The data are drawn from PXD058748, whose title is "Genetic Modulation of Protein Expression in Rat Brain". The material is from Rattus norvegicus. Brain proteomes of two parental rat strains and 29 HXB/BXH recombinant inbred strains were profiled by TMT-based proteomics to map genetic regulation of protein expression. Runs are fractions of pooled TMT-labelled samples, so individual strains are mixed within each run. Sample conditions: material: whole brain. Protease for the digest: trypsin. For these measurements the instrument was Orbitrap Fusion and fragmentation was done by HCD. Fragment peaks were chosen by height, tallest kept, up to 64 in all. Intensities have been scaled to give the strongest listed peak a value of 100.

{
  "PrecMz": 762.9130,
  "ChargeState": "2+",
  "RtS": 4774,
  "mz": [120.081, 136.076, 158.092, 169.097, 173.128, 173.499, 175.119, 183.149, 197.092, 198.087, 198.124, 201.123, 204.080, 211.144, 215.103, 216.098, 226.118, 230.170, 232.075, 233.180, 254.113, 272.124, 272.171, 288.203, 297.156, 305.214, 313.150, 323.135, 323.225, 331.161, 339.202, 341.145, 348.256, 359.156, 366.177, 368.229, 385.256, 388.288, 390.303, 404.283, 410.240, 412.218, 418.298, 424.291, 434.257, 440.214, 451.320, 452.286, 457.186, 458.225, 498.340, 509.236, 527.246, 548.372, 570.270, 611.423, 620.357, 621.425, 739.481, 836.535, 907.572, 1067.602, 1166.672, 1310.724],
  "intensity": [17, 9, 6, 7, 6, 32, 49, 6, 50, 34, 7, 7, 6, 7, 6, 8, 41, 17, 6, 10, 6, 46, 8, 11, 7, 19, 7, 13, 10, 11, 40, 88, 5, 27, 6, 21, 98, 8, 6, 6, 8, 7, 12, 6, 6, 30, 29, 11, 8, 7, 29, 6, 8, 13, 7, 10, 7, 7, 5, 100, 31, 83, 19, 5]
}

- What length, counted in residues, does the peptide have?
  The peptide has 14 residues.

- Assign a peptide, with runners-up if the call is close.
  [Acetyl]-TAGSVC[Carbamidomethyl]APQIIPLR
P(correct): 99%

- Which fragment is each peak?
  {"y1 +R": 175.119, "y2 +L": 288.203, "y3 +P": 385.256, "y4 +I": 498.340, "y5 +I": 611.423, "y6 +Q": 739.481, "y7 +P": 836.535, "y8 +A": 907.572, "y9 +C[Carbamidomethyl]": 1067.602, "y10 +V": 1166.672, "y12 +GS": 1310.724, "b2 +[Acetyl]-TA": 215.103, "b3 +G": 272.124, "b4 +S": 359.156, "b5 +V": 458.225, "y1-17": 158.092, "y3-17": 368.229, "b2-18": 197.092, "b3-18": 254.113, "b4-18": 341.145, "b5-18": 440.214, "a4": 331.161, "int AP": 169.097, "int IP-28": 183.149, "int AGS-18": 198.087, "int PQ-28": 198.124, "int C[Carbamidomethyl]A-28": 204.080, "int IP": 211.144, "int AGS": 216.098, "int PQ": 226.118, "int C[Carbamidomethyl]A": 232.075, "int APQ": 297.156, "int PQI": 339.202, "int APQI": 410.240, "int PQII": 452.286, "int C[Carbamidomethyl]APQ": 457.186}